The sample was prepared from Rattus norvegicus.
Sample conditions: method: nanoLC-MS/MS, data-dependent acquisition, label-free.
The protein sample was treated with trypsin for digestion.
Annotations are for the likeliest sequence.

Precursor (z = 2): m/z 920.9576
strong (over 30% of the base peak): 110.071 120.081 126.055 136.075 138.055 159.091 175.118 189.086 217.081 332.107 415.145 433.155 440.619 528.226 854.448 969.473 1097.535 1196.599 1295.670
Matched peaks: 175.118: y1 +R | 854.448: y7 | 969.473: y8 +D | 1097.535: y9 +Q | 1196.599: y10 +V | 1295.670: y11 +V | 217.081: b2 +SE | 332.107: b3 +D | 433.155: b4 +T | 415.145: b4-H2O | 528.226: b5-H2O | 189.086: a2 | 120.081: F immonium
Match: SEDTLVVQDFGNIFTR 99%
Monoisotopic mass: 1839.9003 Da
Neutral mass: 1839.901 Da
Stretches of unproven order: S1-E2, F10-T15